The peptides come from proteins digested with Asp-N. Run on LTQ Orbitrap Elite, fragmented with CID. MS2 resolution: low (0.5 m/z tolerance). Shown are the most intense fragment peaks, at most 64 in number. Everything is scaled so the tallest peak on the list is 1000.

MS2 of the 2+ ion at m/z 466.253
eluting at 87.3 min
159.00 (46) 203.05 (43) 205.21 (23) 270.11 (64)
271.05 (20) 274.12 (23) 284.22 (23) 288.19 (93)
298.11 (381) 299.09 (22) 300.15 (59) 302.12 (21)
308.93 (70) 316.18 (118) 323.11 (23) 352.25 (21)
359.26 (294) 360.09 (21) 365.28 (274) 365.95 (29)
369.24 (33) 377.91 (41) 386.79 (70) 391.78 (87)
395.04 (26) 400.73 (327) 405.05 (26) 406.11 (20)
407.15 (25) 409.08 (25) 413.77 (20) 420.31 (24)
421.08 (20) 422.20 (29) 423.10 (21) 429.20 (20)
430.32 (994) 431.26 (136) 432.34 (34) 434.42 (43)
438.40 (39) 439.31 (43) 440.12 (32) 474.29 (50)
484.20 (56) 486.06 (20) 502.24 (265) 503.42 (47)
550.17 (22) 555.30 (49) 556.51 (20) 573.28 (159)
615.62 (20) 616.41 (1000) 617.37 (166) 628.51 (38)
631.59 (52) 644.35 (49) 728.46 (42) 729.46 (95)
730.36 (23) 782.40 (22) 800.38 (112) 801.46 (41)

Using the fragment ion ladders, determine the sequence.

Converting the precursor at m/z 466.253 (2+) to neutral mass gives 930.491 Da.

y series, read from the C-terminus, beginning at water plus a proton (19.018):
y(n) 359.26: +340.24 = a stretch that the mass alone does not identify
y(n) 430.32: +71.06 = A
y(n) 616.41: +186.09 = W
y(n) 729.46: +113.05 = L/I
From: last y ion; to: whole peptide (MH+); difference: 202.04 = a gap that could be A + M, or D + S, or T + T

Take a proton (1.007) as the start and read the b series from the N-terminus:
b2 203.05: +202.04 = a gap that could be A + M, or D + S, or T + T
b3 316.18: +113.13 = L/I
b4 502.24: +186.06 = W
b5 573.28: +71.04 = A
b6 644.35: +71.07 = A
b7 800.38: +156.03 = R
(MH+ - H2O) less the final b ion: 113.11 = L/I

Putting the steps together: (202.04 Da)LWAARL. This is not a full sequence. Leu and Ile weigh the same, so both are written L.

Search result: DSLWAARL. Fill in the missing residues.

The gap of 202.04 is DS, calculated 202.059.
Its calculated mass is 930.492 Da, and the precursor gives 930.491.

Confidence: 99%
Interpreted peaks: {"y5": 616.41, "y4": 430.32, "b3-H2O": 298.11, "b7++": 400.73, "y3": 359.26, "y6++": 365.28, "b4": 502.24, "y5 13C": 617.37, "b5": 573.28, "y4 13C": 431.26, "b3": 316.18, "b7": 800.38, "y6": 729.46, "y2 or a3": 288.19, "b4-H2O": 484.20, "a4": 474.29, "b5-H2O": 555.30, "b6": 644.35, "b4 13C": 503.42, "b2": 203.05, "b7 13C": 801.46, "y6 13C": 730.36, "b7-H2O": 782.40, "y3 13C": 360.09}